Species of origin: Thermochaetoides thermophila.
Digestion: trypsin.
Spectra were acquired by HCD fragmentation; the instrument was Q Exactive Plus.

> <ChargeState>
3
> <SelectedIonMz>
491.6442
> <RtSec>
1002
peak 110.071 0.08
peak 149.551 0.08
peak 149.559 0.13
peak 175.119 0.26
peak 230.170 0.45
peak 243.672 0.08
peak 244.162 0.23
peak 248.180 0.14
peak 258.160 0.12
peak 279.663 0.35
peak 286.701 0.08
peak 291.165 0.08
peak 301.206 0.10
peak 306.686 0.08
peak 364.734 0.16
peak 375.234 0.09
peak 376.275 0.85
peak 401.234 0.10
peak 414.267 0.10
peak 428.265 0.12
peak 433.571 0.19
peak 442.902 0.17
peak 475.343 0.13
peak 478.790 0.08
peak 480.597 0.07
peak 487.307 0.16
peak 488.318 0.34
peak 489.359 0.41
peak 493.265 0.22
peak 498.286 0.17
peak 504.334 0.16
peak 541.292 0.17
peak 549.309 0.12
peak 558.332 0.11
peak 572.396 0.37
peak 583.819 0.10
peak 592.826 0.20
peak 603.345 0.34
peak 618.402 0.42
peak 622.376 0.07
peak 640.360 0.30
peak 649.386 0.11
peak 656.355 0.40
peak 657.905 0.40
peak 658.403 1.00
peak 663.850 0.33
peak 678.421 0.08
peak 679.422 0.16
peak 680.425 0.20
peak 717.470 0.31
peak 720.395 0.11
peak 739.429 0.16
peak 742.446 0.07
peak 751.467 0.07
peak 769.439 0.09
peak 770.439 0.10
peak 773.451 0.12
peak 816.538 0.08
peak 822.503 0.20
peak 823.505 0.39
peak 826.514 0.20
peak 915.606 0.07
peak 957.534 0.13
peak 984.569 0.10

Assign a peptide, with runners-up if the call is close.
{"[+229.1629]-GRDVVVELK[+229.1629]": 0.99}

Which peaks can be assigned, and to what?
m/z 376.28: y1+
m/z 230.17: tag ion
m/z 618.40: y3+
m/z 489.36: y2+
m/z 279.66: b3++
m/z 717.47: y4+
m/z 640.36: b4-NH3+
m/z 541.29: b3-NH3+
m/z 739.43: b5-NH3+
m/z 428.27: b6++
m/z 984.57: b7+
m/z 816.54: y5+
m/z 915.61: y6+

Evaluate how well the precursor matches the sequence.
Theory gives m/z 491.6449; the error is then -1.4 ppm.